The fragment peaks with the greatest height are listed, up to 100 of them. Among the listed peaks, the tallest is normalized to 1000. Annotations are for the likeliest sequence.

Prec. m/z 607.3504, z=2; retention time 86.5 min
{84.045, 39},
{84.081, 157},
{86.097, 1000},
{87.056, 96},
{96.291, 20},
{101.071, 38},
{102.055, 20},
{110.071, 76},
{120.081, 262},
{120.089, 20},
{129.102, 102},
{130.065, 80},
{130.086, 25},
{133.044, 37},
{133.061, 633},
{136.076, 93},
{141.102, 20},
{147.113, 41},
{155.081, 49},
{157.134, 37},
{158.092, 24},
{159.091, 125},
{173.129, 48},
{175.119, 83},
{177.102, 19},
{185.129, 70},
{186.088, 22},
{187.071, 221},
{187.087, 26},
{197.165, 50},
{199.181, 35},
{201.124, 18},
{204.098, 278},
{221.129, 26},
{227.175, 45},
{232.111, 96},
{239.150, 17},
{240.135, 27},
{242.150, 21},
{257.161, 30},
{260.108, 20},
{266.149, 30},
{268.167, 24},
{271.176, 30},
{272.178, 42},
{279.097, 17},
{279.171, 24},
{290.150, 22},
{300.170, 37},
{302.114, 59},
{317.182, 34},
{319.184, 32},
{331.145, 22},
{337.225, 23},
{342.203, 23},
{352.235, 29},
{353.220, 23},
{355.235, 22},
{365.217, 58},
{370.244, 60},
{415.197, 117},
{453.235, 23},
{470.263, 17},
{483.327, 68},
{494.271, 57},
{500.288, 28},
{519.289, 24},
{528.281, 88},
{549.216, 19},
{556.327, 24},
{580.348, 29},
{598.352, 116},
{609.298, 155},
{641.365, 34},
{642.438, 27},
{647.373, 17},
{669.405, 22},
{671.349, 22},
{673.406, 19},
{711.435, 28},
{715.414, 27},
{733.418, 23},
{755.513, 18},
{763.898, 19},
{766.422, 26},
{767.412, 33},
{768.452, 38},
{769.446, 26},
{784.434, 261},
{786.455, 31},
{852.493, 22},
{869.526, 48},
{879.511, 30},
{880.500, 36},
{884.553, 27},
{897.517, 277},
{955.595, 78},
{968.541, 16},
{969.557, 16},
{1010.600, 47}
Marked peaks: y1 (133.06) | y2 (204.10) | y3 (317.18) | b2 (257.16) | b3 (370.24) | b4 (483.33) | b5 (598.35) | b6 (784.43) | b7 (897.52) | b8 (1010.60) | y2-H2O (186.09) | y2-NH3 (187.07) | b2-H2O (239.15) | b2-NH3 (240.14) | b3-H2O (352.24) | b3-NH3 (353.22) | b5-H2O (580.35) | b6-H2O (766.42) | b6-NH3 (767.41) | b7-H2O (879.51) | a7 (869.53) | internal-LA-CO (157.13) | internal-LA (185.13) | internal-LL-CO (199.18) | internal-LL (227.18) | internal-QL (242.15) | internal-WL-CO (272.18) | internal-WL (300.17) | internal-DW (302.11) | internal-LLD (342.20) | internal-QLL (355.24) | internal-LDW (415.20) | internal-QLLD (470.26) | internal-LLDW (528.28) | Q-NH3 immonium (84.05) | K-NH3 immonium (84.08) | L/I immonium (86.10) | N immonium (87.06) | Q immonium (101.07) | W immonium (159.09)
Proposed peptide: KQLLDWLLAN
Probability: 99%
Formula: C57H92N14O15 | Calculated mass: 1212.6867 Da | Mass error: -0.3 ppm | Explained intensity: 64% | From protein: Uncharacterized protein (JEQ12_019975, A0A6P3TAY9) | Residues: 850-859 | Observed mass: 1212.686 Da | Cleavage: one end was not made by the enzyme | Order not fixed by the main ion series: K1-Q2

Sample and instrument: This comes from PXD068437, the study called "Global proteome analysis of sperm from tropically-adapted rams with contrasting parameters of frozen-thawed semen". The sample under study is from Ovis aries. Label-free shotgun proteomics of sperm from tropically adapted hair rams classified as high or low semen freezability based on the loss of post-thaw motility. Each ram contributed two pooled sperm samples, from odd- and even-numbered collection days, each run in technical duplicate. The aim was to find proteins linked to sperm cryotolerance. Conditions of this sample: strain: hair sheep. Peptides were produced with trypsin as the protease. Measurements were performed with Q Exactive Plus as the instrument.